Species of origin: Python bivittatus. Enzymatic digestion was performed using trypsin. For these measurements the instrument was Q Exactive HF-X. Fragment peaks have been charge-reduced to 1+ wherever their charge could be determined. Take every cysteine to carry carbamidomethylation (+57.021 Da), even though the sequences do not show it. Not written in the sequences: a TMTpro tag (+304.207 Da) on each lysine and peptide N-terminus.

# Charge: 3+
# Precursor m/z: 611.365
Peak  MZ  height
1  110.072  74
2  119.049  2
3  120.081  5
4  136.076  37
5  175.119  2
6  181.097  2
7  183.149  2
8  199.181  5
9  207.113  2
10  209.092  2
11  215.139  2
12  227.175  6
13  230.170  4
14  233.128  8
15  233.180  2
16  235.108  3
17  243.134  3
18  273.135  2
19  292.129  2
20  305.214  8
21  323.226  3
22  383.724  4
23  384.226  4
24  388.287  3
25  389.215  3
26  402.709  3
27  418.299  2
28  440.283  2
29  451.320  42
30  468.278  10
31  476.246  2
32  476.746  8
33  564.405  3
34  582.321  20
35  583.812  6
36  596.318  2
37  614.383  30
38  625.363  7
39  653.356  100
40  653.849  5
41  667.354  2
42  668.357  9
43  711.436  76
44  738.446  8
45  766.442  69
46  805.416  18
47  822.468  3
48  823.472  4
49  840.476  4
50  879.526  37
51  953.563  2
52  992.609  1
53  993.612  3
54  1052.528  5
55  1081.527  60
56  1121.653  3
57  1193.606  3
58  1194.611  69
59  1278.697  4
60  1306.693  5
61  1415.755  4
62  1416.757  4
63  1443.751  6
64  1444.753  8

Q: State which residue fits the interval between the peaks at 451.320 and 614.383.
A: Peak-to-peak difference 163.063; matches tyrosine (Y), residue mass 163.063.

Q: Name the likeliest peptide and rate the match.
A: YNAILLEPYK (almost certain)

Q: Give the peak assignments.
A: [(451.320, "y1"), (614.383, "y2"), (711.436, "y3"), (840.476, "y4"), (953.563, "y5"), (468.278, "b1"), (582.321, "b2"), (653.356, "b3"), (766.442, "b4"), (879.526, "b5"), (992.609, "b6"), (1121.653, "b7"), (822.468, "y4-H2O"), (440.283, "a1"), (625.363, "a3"), (738.446, "a4"), (199.181, "internal IL-CO"), (215.139, "internal LE-CO"), (227.175, "internal IL"), (243.134, "internal LE"), (136.076, "Imm-Y"), (305.214, "cleaved tag")]